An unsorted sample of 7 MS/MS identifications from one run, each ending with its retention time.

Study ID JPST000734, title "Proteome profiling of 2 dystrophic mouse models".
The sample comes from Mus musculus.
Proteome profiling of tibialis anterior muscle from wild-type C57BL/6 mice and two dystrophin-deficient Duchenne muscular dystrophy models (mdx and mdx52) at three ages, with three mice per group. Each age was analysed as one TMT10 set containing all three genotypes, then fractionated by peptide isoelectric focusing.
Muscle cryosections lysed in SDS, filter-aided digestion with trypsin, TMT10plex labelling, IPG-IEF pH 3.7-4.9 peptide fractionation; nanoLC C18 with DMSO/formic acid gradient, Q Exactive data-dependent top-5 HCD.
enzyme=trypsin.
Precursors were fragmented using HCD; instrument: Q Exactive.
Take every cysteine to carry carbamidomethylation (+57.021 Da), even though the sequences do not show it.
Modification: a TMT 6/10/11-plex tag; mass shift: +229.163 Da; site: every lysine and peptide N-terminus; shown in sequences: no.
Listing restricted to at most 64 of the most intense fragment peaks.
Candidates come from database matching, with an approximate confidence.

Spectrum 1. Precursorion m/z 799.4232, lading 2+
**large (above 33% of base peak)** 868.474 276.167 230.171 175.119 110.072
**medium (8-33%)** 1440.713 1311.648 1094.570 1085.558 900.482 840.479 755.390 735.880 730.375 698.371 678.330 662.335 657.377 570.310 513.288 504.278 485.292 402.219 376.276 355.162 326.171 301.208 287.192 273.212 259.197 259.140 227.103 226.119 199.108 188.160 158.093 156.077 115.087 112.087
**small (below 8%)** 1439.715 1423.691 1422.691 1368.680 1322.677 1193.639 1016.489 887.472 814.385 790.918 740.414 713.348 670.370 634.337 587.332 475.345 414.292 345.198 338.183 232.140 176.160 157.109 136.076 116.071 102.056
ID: GPEGQGLPEVETR - 0.99
Peak assignments: 175.119 y1, 276.167 y2, 504.278 y4, 730.375 y6, 900.482 y8, 1085.558 y10, 1311.648 y12, 287.192 b1, 513.288 b3, 570.310 b4, 698.371 b5, 755.390 b6, 868.474 b7, 1094.570 b9, 1193.639 b10, 1322.677 b11, 157.109 y1-H2O, 158.093 y1-NH3, 259.140 y2-NH3, 713.348 y6-NH3, 259.197 a1, 485.292 a3, 670.370 a5, 840.479 a7, 790.918 p-NH3(2+), 199.108 PE-CO internal, 227.103 PE internal, 326.171 PEV internal, 102.056 immonium E, 112.087 immonium R-NH3, 230.171 whole tag
Retention time: 35.7 min

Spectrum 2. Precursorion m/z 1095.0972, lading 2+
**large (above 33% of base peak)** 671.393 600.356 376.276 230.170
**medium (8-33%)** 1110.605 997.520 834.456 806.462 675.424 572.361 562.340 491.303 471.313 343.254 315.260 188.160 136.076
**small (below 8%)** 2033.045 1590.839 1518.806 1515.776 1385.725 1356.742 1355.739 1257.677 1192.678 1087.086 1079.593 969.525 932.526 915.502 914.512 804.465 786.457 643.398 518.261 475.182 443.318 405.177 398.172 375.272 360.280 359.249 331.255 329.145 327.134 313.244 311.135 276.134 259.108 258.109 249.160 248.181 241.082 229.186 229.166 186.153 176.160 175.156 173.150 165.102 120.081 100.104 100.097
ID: LQEAYYIFQELADK - 0.99
Peak assignments: 376.276 y1, 491.303 y2, 562.340 y3, 675.424 y4, 804.465 y5, 932.526 y6, 1079.593 y7, 1192.678 y8, 1355.739 y9, 1518.806 y10, 343.254 b1, 471.313 b2, 600.356 b3, 671.393 b4, 834.456 b5, 997.520 b6, 1110.605 b7, 1257.677 b8, 1385.725 b9, 359.249 y1-NH3, 786.457 y5-H2O, 914.512 y6-H2O, 915.502 y6-NH3, 315.260 a1, 443.318 a2, 572.361 a3, 643.398 a4, 806.462 a5, 969.525 a6, 258.109 QE internal, 276.134 FQ internal, 311.135 QEA-H2O internal, 327.134 YY internal, 329.145 QEA internal, 398.172 AYY internal, 405.177 FQE internal, 518.261 IFQE internal, 120.081 immonium F, 136.076 immonium Y, 230.170 whole tag, 1356.742 y9 isotope
Retention time: 61.0 min

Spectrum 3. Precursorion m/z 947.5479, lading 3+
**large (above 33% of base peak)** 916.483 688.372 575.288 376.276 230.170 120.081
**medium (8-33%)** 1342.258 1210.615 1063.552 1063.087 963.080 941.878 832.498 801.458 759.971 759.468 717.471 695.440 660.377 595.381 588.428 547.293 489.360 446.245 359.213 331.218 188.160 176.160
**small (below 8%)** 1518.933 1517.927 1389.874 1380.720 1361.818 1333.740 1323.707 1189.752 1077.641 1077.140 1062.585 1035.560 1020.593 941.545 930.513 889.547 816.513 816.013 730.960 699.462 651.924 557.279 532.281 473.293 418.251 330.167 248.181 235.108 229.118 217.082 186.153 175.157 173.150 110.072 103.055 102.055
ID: ESEIIDFFLGASLKDEVLK - 0.99
Peak assignments: 376.276 y1, 489.360 y2, 588.428 y3, 717.471 y4, 832.498 y5, 1189.752 y6, 595.381 y6(2+), 651.924 y7(2+), 1389.874 y8, 695.440 y8(2+), 730.960 y9(2+), 1517.927 y10, 759.468 y10(2+), 816.013 y11(2+), 889.547 y12(2+), 963.080 y13(2+), 1020.593 y14(2+), 1077.140 y15(2+), 359.213 b1, 446.245 b2, 575.288 b3, 688.372 b4, 801.458 b5, 916.483 b6, 1063.552 b7, 1210.615 b8, 1323.707 b9, 1380.720 b10, 1062.585 b15(2+), 699.462 y4-H2O, 557.279 b3-H2O, 331.218 a1, 418.251 a2, 547.293 a3, 660.377 a4, 1035.560 a7, 941.545 p-H2O(3+), 941.878 p-NH3(3+), 217.082 SE internal, 229.118 ID internal, 330.167 SEI internal, 473.293 KD internal, 102.055 immonium E, 120.081 immonium F, 230.170 whole tag, 759.971 y10(2+) isotope, 816.513 y11(2+) isotope, 1063.087 b15(2+) isotope, 1077.641 y15(2+) isotope, 1518.933 y10 isotope
Retention time: 60.7 min

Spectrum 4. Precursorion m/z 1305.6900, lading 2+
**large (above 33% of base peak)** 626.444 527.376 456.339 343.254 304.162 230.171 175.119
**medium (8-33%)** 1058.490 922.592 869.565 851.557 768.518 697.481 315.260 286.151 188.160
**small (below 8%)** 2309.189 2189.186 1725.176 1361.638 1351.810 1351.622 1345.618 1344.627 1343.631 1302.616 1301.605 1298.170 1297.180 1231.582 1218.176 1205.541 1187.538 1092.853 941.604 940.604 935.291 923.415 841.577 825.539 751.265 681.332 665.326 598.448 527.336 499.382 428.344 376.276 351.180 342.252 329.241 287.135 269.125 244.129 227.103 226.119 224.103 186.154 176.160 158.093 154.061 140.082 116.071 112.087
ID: LLAVAATAPPDAPNREEVFDER - 0.99
Peak assignments: 175.119 y1, 304.162 y2, 665.326 y5, 923.415 y7, 1361.638 y11, 681.332 y11(2+), 343.254 b1, 456.339 b2, 527.376 b3, 626.444 b4, 697.481 b5, 768.518 b6, 869.565 b7, 940.604 b8, 158.093 y1-NH3, 286.151 y2-H2O, 287.135 y2-NH3, 1343.631 y11-H2O, 1344.627 y11-NH3, 851.557 b7-H2O, 922.592 b8-H2O, 315.260 a1, 428.344 a2, 499.382 a3, 598.448 a4, 841.577 a7, 1297.180 p-NH3(2+), 226.119 AAT-H2O internal, 244.129 AAT internal, 112.087 immonium R-NH3, 230.171 whole tag, 941.604 b8 isotope
Retention time: 49.2 min

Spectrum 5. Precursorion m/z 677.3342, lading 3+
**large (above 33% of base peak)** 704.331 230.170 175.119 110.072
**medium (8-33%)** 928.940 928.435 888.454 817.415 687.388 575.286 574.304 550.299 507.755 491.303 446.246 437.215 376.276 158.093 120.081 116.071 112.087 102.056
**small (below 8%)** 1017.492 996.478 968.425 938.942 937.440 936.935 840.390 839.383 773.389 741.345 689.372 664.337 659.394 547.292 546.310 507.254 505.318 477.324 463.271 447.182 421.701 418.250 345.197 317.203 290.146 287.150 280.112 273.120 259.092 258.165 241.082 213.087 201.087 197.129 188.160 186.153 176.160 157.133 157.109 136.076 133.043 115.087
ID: SEEELAECFRIFDR - 0.99
Peak assignments: 175.119 y1, 290.146 y2, 437.215 y3, 550.299 y4, 507.254 y7(2+), 317.203 b1, 446.246 b2, 575.286 b3, 704.331 b4, 817.415 b5, 888.454 b6, 1017.492 b7, 928.435 b13(2+), 157.109 y1-H2O, 158.093 y1-NH3, 273.120 y2-NH3, 689.372 y5-NH3, 996.478 y7-NH3, 418.250 a2, 547.292 a3, 201.087 AE internal, 241.082 EE-H2O internal, 259.092 EE internal, 102.056 immonium E, 112.087 immonium R-NH3, 120.081 immonium F, 133.043 immonium C(cam), 230.170 whole tag, 507.755 y7(2+) isotope, 928.940 b13(2+) isotope
Retention time: 52.4 min

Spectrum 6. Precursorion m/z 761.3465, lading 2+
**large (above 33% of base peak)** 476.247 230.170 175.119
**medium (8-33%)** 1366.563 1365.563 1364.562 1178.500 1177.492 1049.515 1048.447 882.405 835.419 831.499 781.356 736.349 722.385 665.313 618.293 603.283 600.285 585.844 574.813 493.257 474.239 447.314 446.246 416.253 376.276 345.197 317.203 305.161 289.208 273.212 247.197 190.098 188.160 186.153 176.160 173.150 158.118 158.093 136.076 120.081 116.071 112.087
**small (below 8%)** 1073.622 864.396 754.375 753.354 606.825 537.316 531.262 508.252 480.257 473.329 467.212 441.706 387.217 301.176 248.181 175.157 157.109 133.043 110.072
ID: DEGSYTCSAFR - 0.99
Peak assignments: 175.119 y1, 480.257 y4, 1048.447 y9, 1177.492 y10, 345.197 b1, 474.239 b2, 531.262 b3, 618.293 b4, 781.356 b5, 882.405 b6, 157.109 y1-H2O, 158.093 y1-NH3, 305.161 y2-NH3, 600.285 b4-H2O, 864.396 b6-H2O, 317.203 a1, 446.246 a2, 112.087 immonium R-NH3, 120.081 immonium F, 133.043 immonium C(cam), 136.076 immonium Y, 230.170 whole tag, 1178.500 y10 isotope
Retention time: 32.7 min

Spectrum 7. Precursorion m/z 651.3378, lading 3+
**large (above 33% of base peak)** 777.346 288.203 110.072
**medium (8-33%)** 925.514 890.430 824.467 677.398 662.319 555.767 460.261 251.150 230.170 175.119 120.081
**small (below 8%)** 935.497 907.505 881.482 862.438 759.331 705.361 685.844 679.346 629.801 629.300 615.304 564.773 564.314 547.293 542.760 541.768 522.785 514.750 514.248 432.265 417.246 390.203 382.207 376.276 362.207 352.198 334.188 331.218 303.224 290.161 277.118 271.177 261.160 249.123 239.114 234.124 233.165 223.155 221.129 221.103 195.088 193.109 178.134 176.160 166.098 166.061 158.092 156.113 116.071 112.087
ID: TESDDLHTFLFEIR - 0.99
Peak assignments: 175.119 y1, 288.203 y2, 417.246 y3, 564.314 y4, 677.398 y5, 824.467 y6, 925.514 y7, 331.218 b1, 460.261 b2, 547.293 b3, 662.319 b4, 777.346 b5, 890.430 b6, 514.248 b7(2+), 564.773 b8(2+), 158.092 y1-NH3, 271.177 y2-NH3, 907.505 y7-H2O, 522.785 y8-H2O(2+), 759.331 b5-H2O, 555.767 b8-H2O(2+), 629.300 b9-H2O(2+), 685.844 b10-H2O(2+), 303.224 a1, 432.265 a2, 862.438 a6, 221.103 HT-H2O internal, 221.129 TF-CO internal, 223.155 LH-CO internal, 233.165 FL-CO internal, 239.114 HT internal, 249.123 TF internal, 251.150 LH internal, 261.160 FL internal, 277.118 FE internal, 334.188 LHT-H2O internal, 352.198 LHT internal, 362.207 TFL internal, 390.203 LFE internal, 110.072 immonium H, 112.087 immonium R-NH3, 120.081 immonium F, 230.170 whole tag, 514.750 b7(2+) isotope, 629.801 b9-H2O(2+) isotope
Retention time: 54.7 min